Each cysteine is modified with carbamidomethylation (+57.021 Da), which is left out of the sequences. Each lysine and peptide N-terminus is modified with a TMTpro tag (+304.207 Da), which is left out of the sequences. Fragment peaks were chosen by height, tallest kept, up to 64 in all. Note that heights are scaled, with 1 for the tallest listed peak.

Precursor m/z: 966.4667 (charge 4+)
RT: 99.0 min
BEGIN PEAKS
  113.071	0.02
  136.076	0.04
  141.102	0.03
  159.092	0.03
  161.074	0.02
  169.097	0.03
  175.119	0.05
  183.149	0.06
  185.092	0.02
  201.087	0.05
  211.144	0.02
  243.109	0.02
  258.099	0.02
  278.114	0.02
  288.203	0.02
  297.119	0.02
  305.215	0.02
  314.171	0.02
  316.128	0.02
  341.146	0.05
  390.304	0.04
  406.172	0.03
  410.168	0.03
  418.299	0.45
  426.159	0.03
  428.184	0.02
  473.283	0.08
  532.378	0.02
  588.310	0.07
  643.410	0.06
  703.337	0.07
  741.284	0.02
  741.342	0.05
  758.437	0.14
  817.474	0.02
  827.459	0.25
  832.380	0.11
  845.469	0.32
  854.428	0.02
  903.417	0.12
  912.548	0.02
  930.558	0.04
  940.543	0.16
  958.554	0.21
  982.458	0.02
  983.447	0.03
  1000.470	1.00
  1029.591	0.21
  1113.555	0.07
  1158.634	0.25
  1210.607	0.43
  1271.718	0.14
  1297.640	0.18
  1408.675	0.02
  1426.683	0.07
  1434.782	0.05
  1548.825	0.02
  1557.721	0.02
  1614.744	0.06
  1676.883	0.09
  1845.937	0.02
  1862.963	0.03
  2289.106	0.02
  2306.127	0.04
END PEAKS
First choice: IPQDSIAEIYNQWEEQGMESPLPAEDDNAIR
How sure: 0.99
Theoretical neutral mass: 3861.8328 Da | Precursor mass error: +1.3 ppm | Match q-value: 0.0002 | Protein match: Nuclear pore complex protein Nup107 (Nup107, P52590) | Taxon: Rattus norvegicus | Precursor neutral mass: 3861.838 Da | Order not fixed by the main ion series: P2-Q3, E14-Q16, N28-A29
Peaks accounted for:
BEGIN PEAKS
  113.071	0.02 "unknown"
  136.076	0.04 "Y immonium"
  141.102	0.03 "int. PA-CO"
  159.092	0.03 "W immonium"
  161.074	0.02 "unknown"
  169.097	0.03 "int. PA"
  175.119	0.05 "y1"
  183.149	0.06 "int. PL-CO"
  185.092	0.02 "int. SP"
  201.087	0.05 "int. AE"
  211.144	0.02 "int. PL"
  243.109	0.02 "int. NQ"
  258.099	0.02 "unknown"
  278.114	0.02 "int. YN"
  288.203	0.02 "y2"
  297.119	0.02 "unknown"
  305.215	0.02 "tag ion"
  314.171	0.02 "int. IAE"
  316.128	0.02 "int. WE"
  341.146	0.05 "int. PQD"
  390.304	0.04 "a1"
  406.172	0.03 "int. YNQ"
  410.168	0.03 "unknown"
  418.299	0.45 "b1"
  426.159	0.03 "unknown"
  428.184	0.02 "unknown"
  473.283	0.08 "y4"
  532.378	0.02 "unknown"
  588.310	0.07 "y5"
  643.410	0.06 "b3"
  703.337	0.07 "y6"
  741.284	0.02 "unknown"
  741.342	0.05 "unknown"
  758.437	0.14 "b4"
  817.474	0.02 "a5"
  827.459	0.25 "b5-H2O"
  832.380	0.11 "y7"
  845.469	0.32 "b5"
  854.428	0.02 "unknown"
  903.417	0.12 "y8"
  912.548	0.02 "unknown"
  930.558	0.04 "a6"
  940.543	0.16 "b6-H2O"
  958.554	0.21 "b6"
  982.458	0.02 "y9-H2O"
  983.447	0.03 "y9-NH3"
  1000.470	1.00 "y9"
  1029.591	0.21 "b7"
  1113.555	0.07 "y10"
  1158.634	0.25 "b8"
  1210.607	0.43 "y11"
  1271.718	0.14 "b9"
  1297.640	0.18 "y12"
  1408.675	0.02 "y13-H2O"
  1426.683	0.07 "y13"
  1434.782	0.05 "b10"
  1548.825	0.02 "b11"
  1557.721	0.02 "y14"
  1614.744	0.06 "y15"
  1676.883	0.09 "b12"
  1845.937	0.02 "b13-NH3"
  1862.963	0.03 "b13"
  2289.106	0.02 "b17-NH3"
  2306.127	0.04 "b17"
END PEAKS

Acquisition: The biological source of the sample is Rattus norvegicus. Cleavage enzyme: trypsin. Which instrument? Q Exactive HF.